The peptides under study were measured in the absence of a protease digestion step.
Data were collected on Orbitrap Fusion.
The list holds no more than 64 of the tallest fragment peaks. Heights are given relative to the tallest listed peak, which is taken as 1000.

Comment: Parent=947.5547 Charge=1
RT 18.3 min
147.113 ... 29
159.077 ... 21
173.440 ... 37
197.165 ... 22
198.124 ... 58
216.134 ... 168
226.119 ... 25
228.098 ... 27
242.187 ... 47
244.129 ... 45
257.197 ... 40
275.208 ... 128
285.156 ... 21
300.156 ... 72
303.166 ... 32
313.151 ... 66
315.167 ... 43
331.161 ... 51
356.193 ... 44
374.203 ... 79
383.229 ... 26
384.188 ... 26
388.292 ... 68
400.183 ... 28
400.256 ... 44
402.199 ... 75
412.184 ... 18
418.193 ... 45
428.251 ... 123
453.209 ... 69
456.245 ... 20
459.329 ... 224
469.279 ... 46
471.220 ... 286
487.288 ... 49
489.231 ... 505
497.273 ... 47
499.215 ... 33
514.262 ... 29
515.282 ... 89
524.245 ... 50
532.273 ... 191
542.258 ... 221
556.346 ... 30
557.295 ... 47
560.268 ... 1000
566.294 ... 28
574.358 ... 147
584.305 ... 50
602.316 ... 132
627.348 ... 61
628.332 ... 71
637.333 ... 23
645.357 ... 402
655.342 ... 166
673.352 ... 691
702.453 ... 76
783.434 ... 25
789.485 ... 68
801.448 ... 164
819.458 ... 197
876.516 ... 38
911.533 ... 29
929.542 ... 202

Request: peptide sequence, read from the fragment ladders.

The precursor has m/z 947.5547 and charge 1+, which gives a neutral mass of 946.547 Da.

With water plus a proton (19.018) as the starting point, the y ladder from the C-terminus reads:
y1 147.113: +128.095 = K
y2 275.208: +128.095 = K
y3 388.292: +113.084 = L/I
y4 459.329: +71.037 = A
y5 574.358: +115.029 = D
y6 702.453: +128.095 = K
y7 789.485: +87.032 = S
y8 876.516: +87.031 = S
The gap from the last y ion to the whole peptide (MH+) is 71.04, which corresponds to A

b series from the N-terminal end, starting value H+ (1.007):
b2 159.077: +158.070 = perhaps A + S, or G + T (order unknown)
b4 374.203: +215.126 = perhaps K + S (order unknown)
b5 489.231: +115.028 = D
b6 560.268: +71.037 = A
b7 673.352: +113.084 = L/I
b8 801.448: +128.096 = K
From: last b ion; to: whole peptide (MH+ - H2O); difference: 128.10 = K

Matched peptide: ASSKDAIKK. Calculated mass: 946.545 Da. These steps cannot tell L from I.

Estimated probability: 99%
Peak assignments:
mz,ion
147.11,y1
275.21,y2
388.29,y3
459.33,y4
574.36,y5
702.45,y6
789.49,y7
876.52,y8
159.08,b2
374.20,b4
489.23,b5
560.27,b6
673.35,b7
801.45,b8
257.20,y2-H2O
556.35,y5-H2O
356.19,b4-H2O
471.22,b5-H2O
542.26,b6-H2O
655.34,b7-H2O
783.43,b8-H2O
532.27,a6
645.36,a7
929.54,p-H2O
198.12,internal-SK-H2O
216.13,internal-SK
242.19,internal-IK
244.13,internal-KD
285.16,internal-SSK-H2O
300.16,internal-DAI
303.17,internal-SSK
313.15,internal-SKD-H2O
315.17,internal-KDA
331.16,internal-SKD
402.20,internal-SKDA
418.19,internal-SSKD
428.25,internal-KDAI